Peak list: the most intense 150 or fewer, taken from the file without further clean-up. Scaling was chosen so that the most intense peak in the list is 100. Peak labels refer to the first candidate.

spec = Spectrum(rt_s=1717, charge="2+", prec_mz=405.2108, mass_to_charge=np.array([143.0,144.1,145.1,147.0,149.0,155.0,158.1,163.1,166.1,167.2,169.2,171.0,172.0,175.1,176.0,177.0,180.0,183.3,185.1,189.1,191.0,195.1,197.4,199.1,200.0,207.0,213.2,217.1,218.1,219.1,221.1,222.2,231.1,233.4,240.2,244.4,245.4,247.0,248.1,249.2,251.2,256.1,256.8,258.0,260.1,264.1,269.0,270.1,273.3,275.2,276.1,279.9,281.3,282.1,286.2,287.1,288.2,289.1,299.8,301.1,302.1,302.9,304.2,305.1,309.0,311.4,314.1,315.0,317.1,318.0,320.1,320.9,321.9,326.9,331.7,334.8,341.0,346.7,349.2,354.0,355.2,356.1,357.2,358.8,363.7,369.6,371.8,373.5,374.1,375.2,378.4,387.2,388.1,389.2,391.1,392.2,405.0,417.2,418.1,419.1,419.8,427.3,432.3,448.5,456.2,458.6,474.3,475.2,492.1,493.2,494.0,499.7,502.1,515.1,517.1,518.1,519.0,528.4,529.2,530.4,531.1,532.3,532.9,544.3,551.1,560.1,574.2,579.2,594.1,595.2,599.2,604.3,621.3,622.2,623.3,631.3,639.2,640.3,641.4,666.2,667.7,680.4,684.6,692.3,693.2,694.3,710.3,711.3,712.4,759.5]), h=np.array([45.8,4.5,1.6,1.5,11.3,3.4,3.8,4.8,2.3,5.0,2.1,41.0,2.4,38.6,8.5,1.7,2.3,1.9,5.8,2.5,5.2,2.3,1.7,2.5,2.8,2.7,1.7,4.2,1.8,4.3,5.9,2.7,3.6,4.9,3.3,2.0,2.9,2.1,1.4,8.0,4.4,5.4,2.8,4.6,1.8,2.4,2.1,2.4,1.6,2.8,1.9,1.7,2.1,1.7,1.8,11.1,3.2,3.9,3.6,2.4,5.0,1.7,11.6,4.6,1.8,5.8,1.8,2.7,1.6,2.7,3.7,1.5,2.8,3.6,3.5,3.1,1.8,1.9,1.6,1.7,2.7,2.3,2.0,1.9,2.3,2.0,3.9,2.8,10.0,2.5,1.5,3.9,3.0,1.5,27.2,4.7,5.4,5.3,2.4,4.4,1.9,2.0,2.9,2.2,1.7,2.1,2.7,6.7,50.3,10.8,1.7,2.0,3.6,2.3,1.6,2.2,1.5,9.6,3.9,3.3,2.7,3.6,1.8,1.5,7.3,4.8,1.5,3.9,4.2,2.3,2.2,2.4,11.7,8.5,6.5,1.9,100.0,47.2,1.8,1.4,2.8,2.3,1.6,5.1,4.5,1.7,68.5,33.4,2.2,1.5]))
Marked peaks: 175.1 = y1; 304.2 = y2; 391.1 = y3; 492.1 = y4; 639.2 = y5; 710.3 = y6; 171.0 = b2; 419.1 = b4; 287.1 = y2-NH3; 374.1 = y3-NH3; 621.3 = y5-H2O; 143.0 = a2; 375.2 = y3-NH3 iso1; 392.2 = y3 iso1; 493.2 = y4 iso1; 640.3 = y5 iso1; 711.3 = y6 iso1
Assignment: VAFTSER, 0.99
Mods: none; Molecular formula: C35H56N10O12; Explained intensity: 56%; Bond coverage: 6 of 6; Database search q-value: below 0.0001; From protein: Beta propeller domain protein (HMPREF0389_01149, D6GSR2); Position in protein: 452-458; Taxon: Filifactor alocis

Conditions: Source species: Filifactor alocis. The sample: material: cells; medium: fastidious anaerobe agar; time: 3 days; extract: tryptic digest (PreOmics iST). Peptides were generated by digestion with trypsin. Instrument: Orbitrap Fusion; fragmentation: HCD. Fragments were measured at unit resolution, so match them within 0.5 m/z.